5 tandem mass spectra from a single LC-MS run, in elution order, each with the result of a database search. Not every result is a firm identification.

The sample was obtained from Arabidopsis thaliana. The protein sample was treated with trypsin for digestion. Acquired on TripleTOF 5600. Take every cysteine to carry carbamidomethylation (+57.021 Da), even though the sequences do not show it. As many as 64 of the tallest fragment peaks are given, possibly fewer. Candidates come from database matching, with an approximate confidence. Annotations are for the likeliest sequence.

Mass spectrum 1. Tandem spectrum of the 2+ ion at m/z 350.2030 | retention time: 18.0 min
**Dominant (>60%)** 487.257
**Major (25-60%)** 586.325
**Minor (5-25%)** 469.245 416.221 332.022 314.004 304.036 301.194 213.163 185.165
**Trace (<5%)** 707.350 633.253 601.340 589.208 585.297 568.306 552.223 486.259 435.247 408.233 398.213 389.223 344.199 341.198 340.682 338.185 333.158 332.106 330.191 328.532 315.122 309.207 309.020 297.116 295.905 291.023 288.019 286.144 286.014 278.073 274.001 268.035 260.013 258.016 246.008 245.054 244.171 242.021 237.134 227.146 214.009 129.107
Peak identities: 185.165 -> a2, 213.163 -> b2, 341.198 -> p-H2O++, 416.221 -> y4, 469.245 -> y5-H2O, 487.257 -> y5, 568.306 -> y6-H2O, 586.325 -> y6
Ranking:
- LVADGPK, 35%
- another sequence or form, 65%
Precursor neutral mass: 698.391 Da

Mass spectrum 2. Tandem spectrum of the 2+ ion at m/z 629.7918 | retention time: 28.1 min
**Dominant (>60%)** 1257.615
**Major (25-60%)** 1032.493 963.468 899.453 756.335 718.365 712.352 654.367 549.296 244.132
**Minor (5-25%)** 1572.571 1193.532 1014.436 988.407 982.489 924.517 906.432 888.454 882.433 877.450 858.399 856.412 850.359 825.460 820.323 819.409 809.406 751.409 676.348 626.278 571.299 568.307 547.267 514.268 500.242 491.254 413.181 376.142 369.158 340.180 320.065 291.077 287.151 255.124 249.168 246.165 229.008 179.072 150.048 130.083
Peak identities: no assignments
Ranking: unassigned
Precursor neutral mass: 1257.569 Da

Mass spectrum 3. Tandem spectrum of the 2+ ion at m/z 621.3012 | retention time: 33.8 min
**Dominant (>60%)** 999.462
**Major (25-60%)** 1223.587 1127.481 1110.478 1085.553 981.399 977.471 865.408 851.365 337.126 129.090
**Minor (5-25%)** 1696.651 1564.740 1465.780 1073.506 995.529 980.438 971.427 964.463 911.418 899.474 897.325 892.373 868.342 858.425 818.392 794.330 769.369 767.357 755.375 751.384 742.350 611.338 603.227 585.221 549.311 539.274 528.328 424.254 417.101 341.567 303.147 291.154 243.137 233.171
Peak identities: no assignments
Ranking: none found
Precursor neutral mass: 1240.588 Da

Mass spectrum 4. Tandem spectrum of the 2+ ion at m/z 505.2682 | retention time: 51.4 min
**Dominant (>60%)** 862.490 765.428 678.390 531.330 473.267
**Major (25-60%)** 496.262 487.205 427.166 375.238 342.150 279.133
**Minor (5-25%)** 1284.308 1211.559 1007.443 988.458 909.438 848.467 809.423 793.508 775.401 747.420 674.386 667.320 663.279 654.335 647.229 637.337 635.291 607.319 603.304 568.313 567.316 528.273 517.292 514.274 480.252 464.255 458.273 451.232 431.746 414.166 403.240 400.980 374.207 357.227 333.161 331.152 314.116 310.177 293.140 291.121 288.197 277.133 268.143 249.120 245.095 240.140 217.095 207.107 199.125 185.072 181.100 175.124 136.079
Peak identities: 175.124 -> y1, 181.100 -> b2-CH4SO, 245.095 -> b2, 314.116 -> b3-H2O, 357.227 -> y3-H2O, 374.207 -> y7-H2O++, 375.238 -> y3, 431.746 -> y8++, 473.267 -> p-CH4SO++, 496.262 -> p-H2O++, 531.330 -> y5, 635.291 -> b6, 678.390 -> y6, 747.420 -> y7-H2O, 765.428 -> y7, 862.490 -> y8
Ranking:
- M(ox)PSFGVTVR, 85%
- another sequence or form, 15%
Calculated mass: 1008.5063 Da
Precursor neutral mass: 1008.522 Da

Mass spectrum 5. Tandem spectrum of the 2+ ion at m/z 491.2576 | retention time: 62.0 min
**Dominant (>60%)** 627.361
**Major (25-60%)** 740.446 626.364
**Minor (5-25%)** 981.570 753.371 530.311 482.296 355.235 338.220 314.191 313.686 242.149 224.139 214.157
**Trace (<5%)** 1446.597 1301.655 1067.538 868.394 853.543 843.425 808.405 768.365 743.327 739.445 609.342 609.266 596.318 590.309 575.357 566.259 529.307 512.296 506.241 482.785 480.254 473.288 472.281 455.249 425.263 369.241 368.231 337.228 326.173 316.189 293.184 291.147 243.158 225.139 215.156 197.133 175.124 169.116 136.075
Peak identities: no assignments
Ranking: unknown
Precursor neutral mass: 980.501 Da